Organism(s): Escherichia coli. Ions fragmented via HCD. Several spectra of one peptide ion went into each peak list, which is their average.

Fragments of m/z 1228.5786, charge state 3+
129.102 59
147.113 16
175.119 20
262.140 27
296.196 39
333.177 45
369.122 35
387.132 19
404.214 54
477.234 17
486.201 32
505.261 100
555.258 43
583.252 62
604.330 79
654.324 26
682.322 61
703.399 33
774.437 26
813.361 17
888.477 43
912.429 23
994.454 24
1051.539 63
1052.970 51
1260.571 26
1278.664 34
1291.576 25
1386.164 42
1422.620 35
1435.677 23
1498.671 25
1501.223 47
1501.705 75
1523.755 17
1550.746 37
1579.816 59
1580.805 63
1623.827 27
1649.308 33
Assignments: 147.11: y(1) +K; 262.14: y(2) +D; 333.18: y(3) +A; 404.21: y(4) +A; 505.26: y(5) +T; 604.33: y(6) +V; 703.40: y(7) +V; 774.44: y(8) +A; 888.48: y(9) +N; 1051.54: y(10) +Y; 1580.81: y(15); 1501.71: y(29)++; 1649.31: y(32)++ +PVV; 387.13: b(3) +C[+39.9949]DK; 583.25: b(5) +PV; 682.32: b(6) +V; 813.36: b(7) +M; 912.43: b(8) +V; 129.10: y(1)-H2O; 369.12: b(3)-H2O; 555.26: a(5); 654.32: a(6); 296.20: internal-PVV
First choice: C[+39.9949]DKPVVMVGAMRPSTSMSADGPFN[+0.9840]LYNAVVTAADK
Confidence in the match: 99%
Alternative assignments: none in contention
Calculated monoisotopic mass: 3682.7140 Da
Bonds covered: 16 of 34
Source protein: L-asparaginase 2 (ansB, P00805)
Residues whose order the peaks leave open: C1-K3, P4-V5, G9-D20, G21-L25